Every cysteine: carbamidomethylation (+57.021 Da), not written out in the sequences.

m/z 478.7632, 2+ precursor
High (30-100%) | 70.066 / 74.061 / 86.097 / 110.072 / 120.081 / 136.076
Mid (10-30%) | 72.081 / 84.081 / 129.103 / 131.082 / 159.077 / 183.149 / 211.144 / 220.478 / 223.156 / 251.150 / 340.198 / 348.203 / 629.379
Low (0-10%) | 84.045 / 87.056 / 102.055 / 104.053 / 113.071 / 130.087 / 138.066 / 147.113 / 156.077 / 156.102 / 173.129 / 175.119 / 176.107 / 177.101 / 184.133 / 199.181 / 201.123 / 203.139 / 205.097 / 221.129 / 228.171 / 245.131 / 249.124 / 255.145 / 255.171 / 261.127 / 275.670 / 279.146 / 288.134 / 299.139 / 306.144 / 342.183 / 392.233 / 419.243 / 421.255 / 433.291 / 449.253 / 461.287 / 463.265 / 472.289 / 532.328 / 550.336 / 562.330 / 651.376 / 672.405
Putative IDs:
* TGFTPLHIA (low)
Observed mass: 955.512 Da
Matched peaks:
ion	m/z
imm. P	70.066
a1	74.061
imm. L/I	86.097
imm. H	110.072
imm. F	120.081
a2	131.082
b2	159.077
int(GF-CO)	177.101
int(PL-CO)	183.149
y2	203.139
int(GF)	205.097
int(PL)	211.144
int(FT-CO)	221.129
int(LH-CO)	223.156
int(FT)	249.124
int(LH)	251.150
y5++	275.670
b3-H2O	288.134
b3	306.144
y3	340.198
int(PLH)	348.203
int(TPLH)	449.253
int(PLHI)	461.287
y5	550.336
y6	651.376

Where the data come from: For digestion, trypsin was used. Instrument used: Q Exactive HF. Fragmentation used: HCD.